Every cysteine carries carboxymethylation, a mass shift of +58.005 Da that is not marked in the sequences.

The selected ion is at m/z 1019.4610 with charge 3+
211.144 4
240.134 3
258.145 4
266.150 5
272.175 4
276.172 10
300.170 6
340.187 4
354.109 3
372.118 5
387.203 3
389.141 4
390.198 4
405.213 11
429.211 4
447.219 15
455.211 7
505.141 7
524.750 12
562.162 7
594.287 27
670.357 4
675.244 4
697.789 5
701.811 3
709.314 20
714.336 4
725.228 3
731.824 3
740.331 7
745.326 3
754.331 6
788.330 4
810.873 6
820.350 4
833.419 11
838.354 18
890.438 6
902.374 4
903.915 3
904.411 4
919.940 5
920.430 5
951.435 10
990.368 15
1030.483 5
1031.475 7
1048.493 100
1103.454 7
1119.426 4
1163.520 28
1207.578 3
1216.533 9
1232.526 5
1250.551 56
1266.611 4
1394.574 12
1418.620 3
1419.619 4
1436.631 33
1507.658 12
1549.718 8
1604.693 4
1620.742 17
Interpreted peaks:
1048.493	y9
1250.551	y11
1436.631	y12
1163.520	y10
594.287	y5
709.314	y6
838.354	y7
1620.742	b14
447.219	y4
1507.658	b13
524.750	y9(2+)
1394.574	b12
405.213	b3
833.419	b7
276.172	b2
951.435	y8
1549.718	y13
1031.475	y9-17
505.141	int. PMCD
455.211	int. DPLE
890.438	b8
300.170	int. LW
754.331	b13(2+)
810.873	b14(2+)
1030.483	y9-18
266.150	int. PPA
697.789	b12(2+)
820.350	y7-18
670.357	b6
429.211	y4-18
340.187	int. PLE
272.175	int. LW-28
390.198	y3
904.411	b15(2+) M+1
211.144	int. PL
1419.619	y12-18 M+1
258.145	y2-18
1418.620	y12-18
745.326	b13-18(2+)
903.915	b15(2+)
387.203	b3-18
Proposed sequence: FKEPPAYGPMCDILWSDPLEDFGNEK, 99%
Error: -0.3 ppm
Bonds covered: 17 of 25
Neutral mass: 3055.361 Da
Order taken from the database: F1-K2, P4-A6, P9-D12, N24-K26

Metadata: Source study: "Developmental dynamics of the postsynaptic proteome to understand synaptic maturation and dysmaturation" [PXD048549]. Species in the dataset: Callithrix jacchus and Mus musculus. The sample: health: normal; time: adult; extract: postsynaptic density fraction. Protein digestion was performed with trypsin. Peptides were fragmented with HCD and the spectra were recorded on Q Exactive HF-X.